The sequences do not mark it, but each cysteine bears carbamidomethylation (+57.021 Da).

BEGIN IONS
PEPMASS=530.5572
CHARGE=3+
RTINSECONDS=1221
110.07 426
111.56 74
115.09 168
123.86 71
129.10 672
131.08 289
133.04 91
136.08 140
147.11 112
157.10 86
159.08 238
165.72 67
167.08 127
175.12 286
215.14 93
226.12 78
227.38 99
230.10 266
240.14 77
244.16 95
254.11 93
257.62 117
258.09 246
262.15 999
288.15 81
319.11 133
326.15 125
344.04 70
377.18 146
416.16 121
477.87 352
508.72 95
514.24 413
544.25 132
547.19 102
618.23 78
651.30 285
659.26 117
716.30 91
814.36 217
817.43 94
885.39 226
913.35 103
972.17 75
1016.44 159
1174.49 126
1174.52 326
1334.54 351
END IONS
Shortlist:
- ASPCSAMAYHHDSR, 99%
Modified residues: only the fixed ones
Formula: C64H96N22O22S2
Monoisotopic mass: 1588.6511 Da
Bond coverage: 12 of 13
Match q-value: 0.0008
Taxon: Homo sapiens
Precursor neutral mass: 1588.650 Da
Peptide ends: one end was not made by the enzyme
Order not shown by the fragments: A1-S2
Fragment ions: 262.15 is y2, 110.07 is immonium H, 514.24 is y4, 477.87 is y12+++, 1334.54 is y11, 1174.52 is y10, 131.08 is a2, 175.12 is y1, 651.30 is y5, 230.10 is internal PC-CO, 258.09 is internal PC, 159.08 is b2, 885.39 is y7, 814.36 is y6, 1016.44 is y8, 377.18 is y3, 136.08 is immonium Y, 319.11 is internal CSA, 544.25 is y9++, 326.15 is y5++, 416.16 is b4, 257.62 is y4++, 659.26 is y11-NH3++, 508.72 is y8++, 133.04 is immonium C(cam), 716.30 is y12++

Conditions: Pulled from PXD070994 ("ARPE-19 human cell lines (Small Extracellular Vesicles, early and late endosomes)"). Organism of origin: Homo sapiens. Sample conditions: strain: ARPE-19; material: late endosomes; genotype: wild type. Protease: trypsin. The peptides were measured on Q Exactive HF.